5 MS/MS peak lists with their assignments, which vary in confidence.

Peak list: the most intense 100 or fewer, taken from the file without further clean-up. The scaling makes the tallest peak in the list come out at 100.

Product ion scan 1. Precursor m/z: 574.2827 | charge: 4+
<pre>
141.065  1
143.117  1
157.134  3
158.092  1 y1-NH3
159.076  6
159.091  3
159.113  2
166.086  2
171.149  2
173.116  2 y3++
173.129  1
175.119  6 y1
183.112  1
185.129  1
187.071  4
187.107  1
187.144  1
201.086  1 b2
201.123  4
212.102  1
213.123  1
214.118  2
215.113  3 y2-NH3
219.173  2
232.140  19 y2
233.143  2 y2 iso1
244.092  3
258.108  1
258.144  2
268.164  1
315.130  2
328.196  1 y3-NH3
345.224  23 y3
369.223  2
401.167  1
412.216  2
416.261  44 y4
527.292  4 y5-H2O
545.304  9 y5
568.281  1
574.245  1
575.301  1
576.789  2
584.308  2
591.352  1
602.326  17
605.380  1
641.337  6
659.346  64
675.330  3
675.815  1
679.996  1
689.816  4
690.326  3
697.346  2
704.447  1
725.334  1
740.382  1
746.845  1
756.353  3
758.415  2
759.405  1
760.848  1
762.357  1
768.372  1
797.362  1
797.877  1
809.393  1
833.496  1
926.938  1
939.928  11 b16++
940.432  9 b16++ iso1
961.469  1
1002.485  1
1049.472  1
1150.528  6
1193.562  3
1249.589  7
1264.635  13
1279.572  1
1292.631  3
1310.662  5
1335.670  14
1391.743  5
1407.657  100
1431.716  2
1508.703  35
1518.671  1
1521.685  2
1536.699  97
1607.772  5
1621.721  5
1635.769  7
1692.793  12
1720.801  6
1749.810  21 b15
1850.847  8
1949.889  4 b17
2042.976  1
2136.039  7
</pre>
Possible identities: {"EAELNAKAQRLS(ph)QETEALGR": "65%", "EAELNAKAQRLSQET(ph)EALGR": "5%", "something unlisted": "30%"}
Observed mass: 2293.102 Da

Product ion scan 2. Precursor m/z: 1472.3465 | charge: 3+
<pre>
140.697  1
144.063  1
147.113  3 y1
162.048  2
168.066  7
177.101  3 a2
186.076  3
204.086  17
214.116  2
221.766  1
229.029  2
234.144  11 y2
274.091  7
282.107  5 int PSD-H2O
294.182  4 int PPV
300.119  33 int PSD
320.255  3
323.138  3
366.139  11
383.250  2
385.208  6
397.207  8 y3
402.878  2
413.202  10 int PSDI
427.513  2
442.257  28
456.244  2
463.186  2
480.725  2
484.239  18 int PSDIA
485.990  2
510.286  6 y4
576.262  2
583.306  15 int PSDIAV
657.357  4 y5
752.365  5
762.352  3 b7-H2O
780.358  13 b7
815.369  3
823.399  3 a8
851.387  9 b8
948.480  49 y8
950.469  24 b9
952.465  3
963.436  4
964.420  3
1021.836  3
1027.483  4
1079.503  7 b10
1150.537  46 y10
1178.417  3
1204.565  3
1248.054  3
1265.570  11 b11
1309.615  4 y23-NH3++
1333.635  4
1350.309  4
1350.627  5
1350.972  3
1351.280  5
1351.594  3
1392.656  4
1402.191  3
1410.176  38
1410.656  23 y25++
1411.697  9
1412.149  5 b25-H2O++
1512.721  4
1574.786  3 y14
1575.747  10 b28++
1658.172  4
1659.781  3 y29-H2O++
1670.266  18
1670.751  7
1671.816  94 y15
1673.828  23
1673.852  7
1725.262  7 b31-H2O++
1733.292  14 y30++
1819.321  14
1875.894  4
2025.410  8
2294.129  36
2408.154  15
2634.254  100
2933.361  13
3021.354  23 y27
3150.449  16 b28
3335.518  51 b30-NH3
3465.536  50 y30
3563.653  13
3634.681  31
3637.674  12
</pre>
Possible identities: {"GFYPSDIAVEWESNGQP(ox)ENNYKTTPPVLDSDGSFFLYSK": "35%", "something unlisted": "65%"}
Observed mass: 4414.018 Da

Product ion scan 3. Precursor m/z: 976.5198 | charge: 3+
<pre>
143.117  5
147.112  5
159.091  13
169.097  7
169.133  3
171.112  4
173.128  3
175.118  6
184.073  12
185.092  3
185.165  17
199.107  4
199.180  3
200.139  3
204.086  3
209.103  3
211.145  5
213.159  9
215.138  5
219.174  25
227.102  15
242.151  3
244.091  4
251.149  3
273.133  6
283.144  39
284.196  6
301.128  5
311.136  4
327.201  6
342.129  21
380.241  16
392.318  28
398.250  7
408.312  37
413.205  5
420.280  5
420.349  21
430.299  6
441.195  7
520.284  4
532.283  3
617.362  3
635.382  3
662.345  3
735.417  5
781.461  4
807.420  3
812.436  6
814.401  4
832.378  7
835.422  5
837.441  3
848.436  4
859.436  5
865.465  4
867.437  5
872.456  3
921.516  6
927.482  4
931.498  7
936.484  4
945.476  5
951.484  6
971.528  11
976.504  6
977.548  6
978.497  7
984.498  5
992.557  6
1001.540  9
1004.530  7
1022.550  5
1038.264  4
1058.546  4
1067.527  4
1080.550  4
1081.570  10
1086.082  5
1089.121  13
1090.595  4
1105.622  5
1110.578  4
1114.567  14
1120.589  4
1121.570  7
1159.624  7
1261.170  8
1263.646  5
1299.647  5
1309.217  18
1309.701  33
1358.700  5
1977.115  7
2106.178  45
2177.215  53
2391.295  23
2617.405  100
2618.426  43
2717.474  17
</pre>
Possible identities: unidentified
Observed mass: 2926.538 Da

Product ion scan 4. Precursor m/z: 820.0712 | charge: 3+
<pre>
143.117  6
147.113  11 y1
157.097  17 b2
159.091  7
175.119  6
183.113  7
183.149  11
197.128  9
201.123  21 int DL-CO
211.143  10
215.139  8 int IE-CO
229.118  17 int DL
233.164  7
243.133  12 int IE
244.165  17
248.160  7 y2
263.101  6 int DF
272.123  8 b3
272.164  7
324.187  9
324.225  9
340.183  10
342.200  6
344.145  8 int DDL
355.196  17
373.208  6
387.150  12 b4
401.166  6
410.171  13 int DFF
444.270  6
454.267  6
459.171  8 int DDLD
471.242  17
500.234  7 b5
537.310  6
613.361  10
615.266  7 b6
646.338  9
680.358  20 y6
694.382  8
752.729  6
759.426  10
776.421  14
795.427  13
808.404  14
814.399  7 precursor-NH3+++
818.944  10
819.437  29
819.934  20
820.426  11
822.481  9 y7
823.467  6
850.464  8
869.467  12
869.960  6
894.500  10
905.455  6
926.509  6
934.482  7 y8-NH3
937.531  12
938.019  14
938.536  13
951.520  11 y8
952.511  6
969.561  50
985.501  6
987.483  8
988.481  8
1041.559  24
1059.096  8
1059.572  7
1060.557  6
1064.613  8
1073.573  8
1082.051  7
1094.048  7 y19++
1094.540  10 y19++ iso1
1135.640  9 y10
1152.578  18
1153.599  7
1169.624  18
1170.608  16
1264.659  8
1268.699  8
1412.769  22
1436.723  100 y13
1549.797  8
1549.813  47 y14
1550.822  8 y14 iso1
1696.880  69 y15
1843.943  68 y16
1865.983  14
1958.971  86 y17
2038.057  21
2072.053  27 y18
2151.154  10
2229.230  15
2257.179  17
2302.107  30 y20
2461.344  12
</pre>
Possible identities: {"GVDDLDFFIGDEAIEK(me)PTYATK": "85%", "something unlisted": "15%"}
Modifications: methylation on K16
Share of listed intensity explained: 47%
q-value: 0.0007
Observed mass: 2457.192 Da

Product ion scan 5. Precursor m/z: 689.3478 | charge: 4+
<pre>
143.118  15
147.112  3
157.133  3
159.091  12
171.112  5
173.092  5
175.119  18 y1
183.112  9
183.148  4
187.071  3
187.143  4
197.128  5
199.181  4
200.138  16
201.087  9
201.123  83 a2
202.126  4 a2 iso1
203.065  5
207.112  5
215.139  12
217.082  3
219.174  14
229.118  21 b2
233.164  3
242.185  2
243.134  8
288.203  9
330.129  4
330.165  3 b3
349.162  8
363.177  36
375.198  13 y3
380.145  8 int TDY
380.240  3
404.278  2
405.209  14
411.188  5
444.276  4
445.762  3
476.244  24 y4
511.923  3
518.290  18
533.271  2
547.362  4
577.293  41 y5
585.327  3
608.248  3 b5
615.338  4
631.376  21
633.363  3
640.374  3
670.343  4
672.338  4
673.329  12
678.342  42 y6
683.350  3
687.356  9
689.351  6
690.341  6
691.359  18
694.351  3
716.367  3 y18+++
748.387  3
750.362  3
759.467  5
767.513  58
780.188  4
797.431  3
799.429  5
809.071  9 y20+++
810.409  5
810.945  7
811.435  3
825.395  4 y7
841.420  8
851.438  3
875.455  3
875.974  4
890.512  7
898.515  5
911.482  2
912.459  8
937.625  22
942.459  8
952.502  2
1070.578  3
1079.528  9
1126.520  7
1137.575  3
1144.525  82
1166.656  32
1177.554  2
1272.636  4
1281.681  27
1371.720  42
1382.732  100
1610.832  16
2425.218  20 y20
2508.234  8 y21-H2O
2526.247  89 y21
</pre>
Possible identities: {"DLTDYLM(ox)K(me)ILTERGYSFTTTAER": "25%", "DLTDYLM(ox)KILTE(me)RGYSFTTTAER": "5%", "something unlisted": "70%"}
Observed mass: 2753.362 Da

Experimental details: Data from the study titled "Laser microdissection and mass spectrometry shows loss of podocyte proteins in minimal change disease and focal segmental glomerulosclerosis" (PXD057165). Taxon: Homo sapiens. Recorded for this sample: material: kidney glomeruli (laser-microdissected, FFPE biopsy); clinical group: membranous nephropathy. The protein sample was treated with trypsin for digestion. What were the spectra measured on? Q Exactive.